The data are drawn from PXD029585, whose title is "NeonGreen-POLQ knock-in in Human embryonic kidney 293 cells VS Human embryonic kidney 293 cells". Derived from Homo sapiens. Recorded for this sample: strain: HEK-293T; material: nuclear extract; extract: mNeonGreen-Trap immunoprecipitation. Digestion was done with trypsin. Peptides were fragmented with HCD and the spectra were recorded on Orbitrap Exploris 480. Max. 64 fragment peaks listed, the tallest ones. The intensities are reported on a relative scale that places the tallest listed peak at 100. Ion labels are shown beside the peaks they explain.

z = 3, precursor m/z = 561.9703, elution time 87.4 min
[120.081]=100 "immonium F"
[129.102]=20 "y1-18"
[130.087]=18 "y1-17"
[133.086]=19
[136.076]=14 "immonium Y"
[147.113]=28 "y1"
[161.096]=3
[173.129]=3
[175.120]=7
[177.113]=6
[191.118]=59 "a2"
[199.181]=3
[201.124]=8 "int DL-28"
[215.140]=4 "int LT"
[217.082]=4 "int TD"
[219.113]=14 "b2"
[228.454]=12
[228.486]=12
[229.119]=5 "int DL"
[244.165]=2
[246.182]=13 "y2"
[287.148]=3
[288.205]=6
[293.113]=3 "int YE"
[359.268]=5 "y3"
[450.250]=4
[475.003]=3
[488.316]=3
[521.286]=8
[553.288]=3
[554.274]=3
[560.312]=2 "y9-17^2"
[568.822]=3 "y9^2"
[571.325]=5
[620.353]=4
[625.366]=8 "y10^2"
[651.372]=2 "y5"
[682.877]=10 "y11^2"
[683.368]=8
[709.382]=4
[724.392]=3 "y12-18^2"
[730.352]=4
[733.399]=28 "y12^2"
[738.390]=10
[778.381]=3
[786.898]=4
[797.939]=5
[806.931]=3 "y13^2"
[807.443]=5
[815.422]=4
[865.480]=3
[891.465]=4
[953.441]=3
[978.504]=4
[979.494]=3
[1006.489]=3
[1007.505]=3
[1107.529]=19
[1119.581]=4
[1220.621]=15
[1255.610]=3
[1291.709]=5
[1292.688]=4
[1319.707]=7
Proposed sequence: AFTDLTRDIYELVK
Reliability: 99%
Alternatives: none close
Modified residues: none
Molecular formula: C77H122N18O24
Matched intensity: 60%
Backbone bonds with an ion: 9 of 13
Protein: Ras-related protein Rab-39B (RAB39B, Q96DA2)
Residues: 163-176
Protein's organism: Homo sapiens
Precursor neutral mass: 1682.889 Da